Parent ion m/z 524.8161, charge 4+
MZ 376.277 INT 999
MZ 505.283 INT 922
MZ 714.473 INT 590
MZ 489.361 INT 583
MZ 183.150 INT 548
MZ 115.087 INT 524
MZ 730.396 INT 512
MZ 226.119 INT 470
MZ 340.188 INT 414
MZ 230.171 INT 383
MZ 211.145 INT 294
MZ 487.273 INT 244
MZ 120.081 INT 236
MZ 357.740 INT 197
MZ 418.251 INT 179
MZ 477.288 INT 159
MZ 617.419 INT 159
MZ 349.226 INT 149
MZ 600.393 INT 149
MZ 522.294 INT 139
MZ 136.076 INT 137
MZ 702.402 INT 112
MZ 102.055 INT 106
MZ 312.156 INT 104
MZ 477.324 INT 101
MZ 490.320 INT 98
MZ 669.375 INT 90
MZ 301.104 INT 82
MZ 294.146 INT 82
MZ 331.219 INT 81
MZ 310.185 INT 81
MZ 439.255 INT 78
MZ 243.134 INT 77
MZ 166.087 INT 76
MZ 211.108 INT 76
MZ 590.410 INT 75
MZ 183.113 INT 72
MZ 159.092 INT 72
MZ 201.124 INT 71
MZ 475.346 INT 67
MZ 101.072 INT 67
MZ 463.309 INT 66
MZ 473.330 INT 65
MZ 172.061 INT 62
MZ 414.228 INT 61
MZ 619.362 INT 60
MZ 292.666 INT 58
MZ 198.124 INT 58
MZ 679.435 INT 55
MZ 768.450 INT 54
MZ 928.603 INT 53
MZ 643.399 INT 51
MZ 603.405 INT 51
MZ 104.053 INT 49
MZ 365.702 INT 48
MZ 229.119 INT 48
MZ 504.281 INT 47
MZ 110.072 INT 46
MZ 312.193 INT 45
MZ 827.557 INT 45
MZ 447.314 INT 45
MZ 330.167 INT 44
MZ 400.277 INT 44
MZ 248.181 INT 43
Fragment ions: 376.277 y1, 489.361 y2, 617.419 y3, 714.473 y4, 357.740 y4^2, 827.557 y5, 928.603 y6, 331.219 b1, 418.251 b2, 505.283 b3, 730.396 b5, 600.393 y3-NH3, 349.226 y4-NH3^2, 487.273 b3-H2O, 477.288 a3, 702.402 a5, 183.113 int. VT-H2O, 183.150 int. PI-CO, 198.124 int. PQ-CO, 201.124 int. VT, 211.108 int. EV-H2O, 211.145 int. PI, 226.119 int. PQ, 229.119 int. EV, 243.134 int. IE, 312.156 int. EVT-H2O, 312.193 int. TLP, 330.167 int. EVT, 340.188 int. PIE, 439.255 int. PIEV, 101.072 imm Q, 102.055 imm E, 230.171 intact tag
Top candidate: [TMT6plex]-TSSPQPIEVTLPQIK[TMT6plex], confident
Theoretical neutral mass: 2095.2295 Da; Precursor mass error: +2.8 ppm; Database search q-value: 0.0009; Residues whose order the peaks leave open: P4-Q5, P6-V9

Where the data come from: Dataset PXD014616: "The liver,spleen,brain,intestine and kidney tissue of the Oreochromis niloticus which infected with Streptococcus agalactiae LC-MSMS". The origin of the sample is Oreochromis niloticus niloticus. Experimental condition: fraction: 5. Protease: trypsin. The spectra come from Q Exactive, and fragmentation was by HCD.